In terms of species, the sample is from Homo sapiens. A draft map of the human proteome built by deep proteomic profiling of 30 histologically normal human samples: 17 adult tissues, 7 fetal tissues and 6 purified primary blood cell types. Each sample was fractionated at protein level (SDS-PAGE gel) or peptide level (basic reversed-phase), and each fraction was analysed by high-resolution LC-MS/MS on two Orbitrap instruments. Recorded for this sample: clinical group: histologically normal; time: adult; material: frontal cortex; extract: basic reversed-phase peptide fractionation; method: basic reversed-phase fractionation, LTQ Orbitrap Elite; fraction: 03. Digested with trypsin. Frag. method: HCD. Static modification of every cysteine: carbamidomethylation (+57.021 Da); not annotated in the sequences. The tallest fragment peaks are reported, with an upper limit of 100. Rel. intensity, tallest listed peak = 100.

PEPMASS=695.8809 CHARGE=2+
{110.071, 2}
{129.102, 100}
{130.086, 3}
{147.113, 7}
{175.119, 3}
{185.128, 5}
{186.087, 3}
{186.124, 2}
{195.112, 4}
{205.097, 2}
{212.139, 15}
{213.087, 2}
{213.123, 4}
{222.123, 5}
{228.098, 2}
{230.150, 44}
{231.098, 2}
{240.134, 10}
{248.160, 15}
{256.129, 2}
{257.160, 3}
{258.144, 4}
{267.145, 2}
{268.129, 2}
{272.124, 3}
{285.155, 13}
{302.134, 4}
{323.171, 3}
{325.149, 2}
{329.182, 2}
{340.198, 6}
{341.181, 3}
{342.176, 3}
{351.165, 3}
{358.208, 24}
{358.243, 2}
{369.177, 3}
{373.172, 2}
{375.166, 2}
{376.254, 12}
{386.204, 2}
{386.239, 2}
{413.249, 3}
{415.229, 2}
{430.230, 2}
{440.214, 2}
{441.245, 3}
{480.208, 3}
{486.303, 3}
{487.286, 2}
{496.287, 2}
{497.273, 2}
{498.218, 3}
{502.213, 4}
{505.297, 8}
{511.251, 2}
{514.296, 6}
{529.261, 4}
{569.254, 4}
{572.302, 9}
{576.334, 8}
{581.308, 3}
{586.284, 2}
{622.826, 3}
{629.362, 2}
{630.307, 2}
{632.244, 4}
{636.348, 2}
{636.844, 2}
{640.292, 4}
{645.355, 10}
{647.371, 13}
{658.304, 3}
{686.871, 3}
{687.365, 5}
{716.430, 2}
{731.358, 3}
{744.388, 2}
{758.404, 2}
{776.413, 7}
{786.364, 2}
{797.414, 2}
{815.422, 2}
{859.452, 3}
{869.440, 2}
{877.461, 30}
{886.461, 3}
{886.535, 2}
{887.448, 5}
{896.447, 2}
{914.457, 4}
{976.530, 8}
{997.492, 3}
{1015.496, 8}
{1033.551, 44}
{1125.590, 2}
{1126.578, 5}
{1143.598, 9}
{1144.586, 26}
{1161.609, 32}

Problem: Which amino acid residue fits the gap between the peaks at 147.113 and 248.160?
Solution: Subtraction gives 101.047, which matches the residue mass of threonine (T) (101.048).

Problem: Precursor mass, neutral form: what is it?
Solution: M = (m/z − 1.00728) × 2 = 1389.747 Da.

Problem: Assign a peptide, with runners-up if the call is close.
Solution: TKQGVTEAAEKTK (prob. 0.99)

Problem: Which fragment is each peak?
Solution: y_1 = 147.11, y_2 = 248.16, y_3 = 376.25, y_4 = 505.30, y_5 = 576.33, y_6 = 647.37, y_7 = 776.41, y_8 = 877.46, y_9 = 976.53, y_10 = 1033.55, y_11 = 1161.61, y_11++ = 581.31, y_12++ = 645.36, b_2 = 230.15, b_3 = 358.21, b_4 = 415.23, b_5 = 514.30, b_7 = 744.39, b_8 = 815.42, b_9 = 886.46, b_10 = 1015.50, b_11 = 1143.60, b_11++ = 572.30, b_12++ = 622.83, y_1-H2O = 129.10, y_1-NH3 = 130.09, y_3-H2O = 358.24, y_4-H2O = 487.29, y_6-H2O = 629.36, y_7-H2O = 758.40, y_8-H2O = 859.45, y_8-H2O++ = 430.23, y_11-NH3 = 1144.59, y_12-H2O++ = 636.35, y_12-NH3++ = 636.84, b_2-H2O = 212.14, b_2-NH3 = 213.12, b_3-H2O = 340.20, b_3-NH3 = 341.18, b_5-H2O = 496.29, b_5-NH3 = 497.27, b_8-H2O = 797.41, b_9-NH3 = 869.44, b_10-H2O = 997.49, b_11-H2O = 1125.59, b_11-NH3 = 1126.58, a_5 = 486.30, parent-H2O++ = 686.87, parent-NH3++ = 687.37, int(QG) = 186.09, int(TE-H2O) = 213.09, int(TE) = 231.10, int(EK-H2O) = 240.13, int(KQ) = 257.16, int(EK) = 258.14, int(EAA) = 272.12, int(QGV) = 285.16, int(TEA) = 302.13, int(AEK) = 329.18, int(TEAA) = 373.17, int(QGVT) = 386.20, int(KQGV) = 413.25

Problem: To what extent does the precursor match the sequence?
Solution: The calculated m/z equals 695.8805; accordingly, the error equals +0.6 ppm.